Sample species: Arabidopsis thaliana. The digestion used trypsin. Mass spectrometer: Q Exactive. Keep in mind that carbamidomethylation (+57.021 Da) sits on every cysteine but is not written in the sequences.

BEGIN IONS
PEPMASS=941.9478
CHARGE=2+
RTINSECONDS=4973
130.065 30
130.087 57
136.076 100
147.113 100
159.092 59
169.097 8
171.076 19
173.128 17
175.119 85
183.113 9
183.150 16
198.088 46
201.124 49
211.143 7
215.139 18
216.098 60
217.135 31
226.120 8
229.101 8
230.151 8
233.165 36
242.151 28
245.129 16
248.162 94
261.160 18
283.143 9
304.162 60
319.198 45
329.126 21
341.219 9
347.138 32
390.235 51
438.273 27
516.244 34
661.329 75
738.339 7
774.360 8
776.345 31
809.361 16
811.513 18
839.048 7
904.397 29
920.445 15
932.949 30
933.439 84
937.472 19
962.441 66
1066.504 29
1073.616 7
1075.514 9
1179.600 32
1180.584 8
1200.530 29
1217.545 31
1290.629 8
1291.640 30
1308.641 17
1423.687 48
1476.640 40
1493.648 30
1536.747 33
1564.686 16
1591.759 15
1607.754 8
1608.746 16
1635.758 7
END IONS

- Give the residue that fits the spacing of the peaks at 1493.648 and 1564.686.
  Gap 71.038: alanine (A), residue mass 71.037.

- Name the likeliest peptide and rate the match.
  QSMLDEIERDFEAATK [0.99]

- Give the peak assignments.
  y1 at 147.11; y2 at 248.16; y3 at 319.20; y4 at 390.24; y8 at 937.47; y9 at 1066.50; y10 at 1179.60; y11 at 1308.64; y12 at 1423.69; y13 at 1536.75; b2 at 216.10; b3 at 347.14; b10 at 1217.55; b12 at 1493.65; b13 at 1564.69; b14 at 1635.76; y1-NH3 at 130.09; y2-H2O at 230.15; y8-NH3 at 920.45; y11-H2O at 1290.63; b2-H2O at 198.09; b3-H2O at 329.13; b10-NH3 at 1200.53; b12-NH3 at 1476.64; b12-H2O++ at 738.34; b14-H2O++ at 809.36; prec-H2O++ at 932.95; prec-NH3++ at 933.44; ML-CO internal at 217.14; ML internal at 245.13

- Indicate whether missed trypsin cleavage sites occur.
  Cleavage did not occur after R9; the total is 1.